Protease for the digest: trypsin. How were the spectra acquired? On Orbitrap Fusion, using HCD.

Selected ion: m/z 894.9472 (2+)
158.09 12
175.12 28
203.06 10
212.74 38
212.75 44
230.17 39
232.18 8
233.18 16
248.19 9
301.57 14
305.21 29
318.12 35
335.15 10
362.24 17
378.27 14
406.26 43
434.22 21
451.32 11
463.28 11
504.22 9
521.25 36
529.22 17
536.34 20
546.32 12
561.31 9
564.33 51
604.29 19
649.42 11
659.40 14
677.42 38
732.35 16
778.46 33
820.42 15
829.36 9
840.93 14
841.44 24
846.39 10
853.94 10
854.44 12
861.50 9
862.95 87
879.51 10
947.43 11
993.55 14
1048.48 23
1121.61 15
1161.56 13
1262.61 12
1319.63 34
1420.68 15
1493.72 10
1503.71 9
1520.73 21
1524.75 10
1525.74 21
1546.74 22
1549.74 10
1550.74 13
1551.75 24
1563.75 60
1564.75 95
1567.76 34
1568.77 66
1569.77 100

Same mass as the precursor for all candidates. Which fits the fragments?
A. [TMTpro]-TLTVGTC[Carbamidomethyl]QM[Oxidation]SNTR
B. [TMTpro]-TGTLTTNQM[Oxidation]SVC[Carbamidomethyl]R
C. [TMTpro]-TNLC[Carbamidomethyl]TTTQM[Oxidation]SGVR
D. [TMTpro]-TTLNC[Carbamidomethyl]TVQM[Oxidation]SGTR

Answer: B ([TMTpro]-TGTLTTNQM[Oxidation]SVC[Carbamidomethyl]R). The counts of b and y ions that match are 2 for A, 12 for B, 2 for C and 2 for D.

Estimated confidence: 0.99
Labelled peaks: 158.09 y(1)-17 | 175.12 y(1) | 305.21 tag ion | 318.12 y(2)-17 | 335.15 y(2) | 378.27 a(1) | 406.26 b(1) | 434.22 y(3) | 463.28 b(2) | 504.22 y(4)-17 | 521.25 y(4) | 536.34 a(3) | 546.32 b(3)-18 | 564.33 b(3) | 604.29 y(5)-64 | 649.42 a(4) | 659.40 b(4)-18 | 677.42 b(4) | 732.35 y(6)-64 | 778.46 b(5) | 846.39 y(7)-64 | 861.50 b(6)-18 | 862.95 precursor-64(2+) | 879.51 b(6) | 947.43 y(8)-64 | 993.55 b(7) | 1048.48 y(9)-64 | 1121.61 b(8) | 1161.56 y(10)-64 | 1262.61 y(11)-64 | 1319.63 y(12)-64